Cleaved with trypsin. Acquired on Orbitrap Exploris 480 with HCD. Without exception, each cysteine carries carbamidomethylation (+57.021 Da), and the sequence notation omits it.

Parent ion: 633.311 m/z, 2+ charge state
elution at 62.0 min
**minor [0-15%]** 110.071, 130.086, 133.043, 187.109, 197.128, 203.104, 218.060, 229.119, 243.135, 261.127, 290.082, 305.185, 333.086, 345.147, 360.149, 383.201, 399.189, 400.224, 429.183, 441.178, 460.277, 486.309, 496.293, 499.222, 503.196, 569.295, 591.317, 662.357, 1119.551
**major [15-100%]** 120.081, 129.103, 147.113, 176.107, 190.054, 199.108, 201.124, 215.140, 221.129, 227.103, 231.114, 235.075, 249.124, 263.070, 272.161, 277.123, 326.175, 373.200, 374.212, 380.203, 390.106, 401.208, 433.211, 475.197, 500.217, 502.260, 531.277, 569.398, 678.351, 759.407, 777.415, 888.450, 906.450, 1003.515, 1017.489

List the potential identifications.
FTEEPAMEAIK, almost certain

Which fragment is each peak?
147.113 = y(1), 460.277 = y(4), 591.317 = y(5), 662.357 = y(6), 759.407 = y(7), 380.203 = y(7)++, 888.450 = y(8), 1017.489 = y(9), 249.124 = b(2), 129.103 = y(1)-H2O, 130.086 = y(1)-NH3, 231.114 = b(2)-H2O, 221.129 = a(2), 429.183 = internal-EPAM, 500.217 = internal-PAMEA, 120.081 = immonium F

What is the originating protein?
Arachidonate 5-lipoxygenase b, tandem duplicate 2 isoform X1 (alox5b.2, A0AC58HBK0), residues 641 to 651.

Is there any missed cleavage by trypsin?
No site was missed.